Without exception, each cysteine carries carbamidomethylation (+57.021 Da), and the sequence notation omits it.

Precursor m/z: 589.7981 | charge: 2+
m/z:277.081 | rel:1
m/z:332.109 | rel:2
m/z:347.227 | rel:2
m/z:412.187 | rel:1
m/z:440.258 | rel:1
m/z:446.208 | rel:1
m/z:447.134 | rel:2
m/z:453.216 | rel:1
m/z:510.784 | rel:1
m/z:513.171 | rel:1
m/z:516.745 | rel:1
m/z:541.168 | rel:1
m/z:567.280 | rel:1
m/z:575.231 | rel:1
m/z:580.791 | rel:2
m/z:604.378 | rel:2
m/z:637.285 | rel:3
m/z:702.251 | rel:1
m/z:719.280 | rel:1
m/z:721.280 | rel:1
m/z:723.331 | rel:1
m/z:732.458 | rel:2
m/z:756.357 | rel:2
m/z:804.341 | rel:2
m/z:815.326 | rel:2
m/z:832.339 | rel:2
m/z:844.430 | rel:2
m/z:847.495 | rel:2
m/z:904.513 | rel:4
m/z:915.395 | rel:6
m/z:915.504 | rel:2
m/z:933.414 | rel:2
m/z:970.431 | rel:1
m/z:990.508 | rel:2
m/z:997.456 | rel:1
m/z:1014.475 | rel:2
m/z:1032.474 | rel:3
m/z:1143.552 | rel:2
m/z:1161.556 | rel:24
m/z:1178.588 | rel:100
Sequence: CNGDKGSITVK (confidence 99%)
Chemical formula: C47H83N15O18S; Monoisotopic mass: 1177.5761 Da; Error: +4.7 ppm; Matched intensity: 71%; Bonds covered: 8 of 10; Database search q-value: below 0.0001; Organism: Flavobacterium johnsoniae; Observed mass: 1177.582 Da
Peaks accounted for:
m/z:277.081 | rel:1 | id:?
m/z:332.109 | rel:2 | id:?
m/z:347.227 | rel:2 | id:y3
m/z:412.187 | rel:1 | id:?
m/z:440.258 | rel:1 | id:?
m/z:446.208 | rel:1 | id:?
m/z:447.134 | rel:2 | id:b4
m/z:453.216 | rel:1 | id:?
m/z:510.784 | rel:1 | id:?
m/z:513.171 | rel:1 | id:?
m/z:516.745 | rel:1 | id:b10(2+)
m/z:541.168 | rel:1 | id:?
m/z:567.280 | rel:1 | id:?
m/z:575.231 | rel:1 | id:b5
m/z:580.791 | rel:2 | id:parent-H2O(2+)
m/z:604.378 | rel:2 | id:y6
m/z:637.285 | rel:3 | id:?
m/z:702.251 | rel:1 | id:b7-NH3
m/z:719.280 | rel:1 | id:b7
m/z:721.280 | rel:1 | id:?
m/z:723.331 | rel:1 | id:?
m/z:732.458 | rel:2 | id:y7
m/z:756.357 | rel:2 | id:?
m/z:804.341 | rel:2 | id:?
m/z:815.326 | rel:2 | id:b8-NH3
m/z:832.339 | rel:2 | id:?
m/z:844.430 | rel:2 | id:?
m/z:847.495 | rel:2 | id:y8
m/z:904.513 | rel:4 | id:y9
m/z:915.395 | rel:6 | id:b9-H2O
m/z:915.504 | rel:2 | id:?
m/z:933.414 | rel:2 | id:b9
m/z:970.431 | rel:1 | id:?
m/z:990.508 | rel:2 | id:?
m/z:997.456 | rel:1 | id:?
m/z:1014.475 | rel:2 | id:b10-H2O
m/z:1032.474 | rel:3 | id:b10
m/z:1143.552 | rel:2 | id:?
m/z:1161.556 | rel:24 | id:?
m/z:1178.588 | rel:100 | id:parent

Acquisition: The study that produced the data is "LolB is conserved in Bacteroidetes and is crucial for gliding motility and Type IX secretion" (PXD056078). Sample: Flavobacterium johnsoniae. enzyme=trypsin. Tandem mass spectra were obtained on timsTOF Pro.